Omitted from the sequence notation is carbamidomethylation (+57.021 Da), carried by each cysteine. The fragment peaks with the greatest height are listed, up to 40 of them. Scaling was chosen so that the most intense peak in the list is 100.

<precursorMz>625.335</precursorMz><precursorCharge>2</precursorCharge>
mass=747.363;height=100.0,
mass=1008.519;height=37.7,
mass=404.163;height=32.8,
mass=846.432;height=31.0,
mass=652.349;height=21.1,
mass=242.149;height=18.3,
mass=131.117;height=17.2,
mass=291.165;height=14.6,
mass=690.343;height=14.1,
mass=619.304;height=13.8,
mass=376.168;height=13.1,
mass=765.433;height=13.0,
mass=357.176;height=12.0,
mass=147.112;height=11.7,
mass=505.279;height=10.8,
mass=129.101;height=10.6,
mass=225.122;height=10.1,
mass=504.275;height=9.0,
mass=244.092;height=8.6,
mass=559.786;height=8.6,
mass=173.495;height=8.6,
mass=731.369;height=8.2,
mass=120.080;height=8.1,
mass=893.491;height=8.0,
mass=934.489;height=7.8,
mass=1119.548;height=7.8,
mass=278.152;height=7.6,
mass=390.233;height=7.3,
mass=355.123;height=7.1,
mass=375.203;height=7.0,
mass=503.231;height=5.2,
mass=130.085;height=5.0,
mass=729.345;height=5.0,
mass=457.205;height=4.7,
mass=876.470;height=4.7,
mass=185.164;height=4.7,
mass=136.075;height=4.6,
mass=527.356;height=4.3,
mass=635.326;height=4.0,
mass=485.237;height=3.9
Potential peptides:
* LQDQIFNLMK, 99%
Modified residues: none; Molecular formula: C56H92N14O16S; Cleavages seen: 7 of 9; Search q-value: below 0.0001; Species: Mus musculus; Neutral mass: 1248.655 Da; Residues the ladder does not order: L1-Q2, N7-L8
Peak assignments:
mass=747.363;height=100.0 <?>,
mass=1008.519;height=37.7 <y8>,
mass=404.163;height=32.8 <?>,
mass=846.432;height=31.0 <?>,
mass=652.349;height=21.1 <y5>,
mass=242.149;height=18.3 <b2>,
mass=131.117;height=17.2 <?>,
mass=291.165;height=14.6 <?>,
mass=690.343;height=14.1 <?>,
mass=619.304;height=13.8 <?>,
mass=376.168;height=13.1 <?>,
mass=765.433;height=13.0 <y6>,
mass=357.176;height=12.0 <b3>,
mass=147.112;height=11.7 <y1>,
mass=505.279;height=10.8 <y4>,
mass=129.101;height=10.6 <y1-18>,
mass=225.122;height=10.1 <b2-17>,
mass=504.275;height=9.0 <?>,
mass=244.092;height=8.6 <?>,
mass=559.786;height=8.6 <y9-18(2+)>,
mass=173.495;height=8.6 <?>,
mass=731.369;height=8.2 <?>,
mass=120.080;height=8.1 <Imm-F>,
mass=893.491;height=8.0 <y7>,
mass=934.489;height=7.8 <?>,
mass=1119.548;height=7.8 <y9-17>,
mass=278.152;height=7.6 <y2>,
mass=390.233;height=7.3 <?>,
mass=355.123;height=7.1 <?>,
mass=375.203;height=7.0 <int IFN>,
mass=503.231;height=5.2 <?>,
mass=130.085;height=5.0 <y1-17>,
mass=729.345;height=5.0 <?>,
mass=457.205;height=4.7 <?>,
mass=876.470;height=4.7 <y7-17>,
mass=185.164;height=4.7 <?>,
mass=136.075;height=4.6 <?>,
mass=527.356;height=4.3 <?>,
mass=635.326;height=4.0 <y5-17>,
mass=485.237;height=3.9 <b4>

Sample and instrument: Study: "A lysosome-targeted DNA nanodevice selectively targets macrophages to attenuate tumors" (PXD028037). The sample under study is from Mus musculus. Protein digestion was performed with trypsin. The mass spectrometer used was Orbitrap Fusion Lumos, with HCD as the fragmentation method.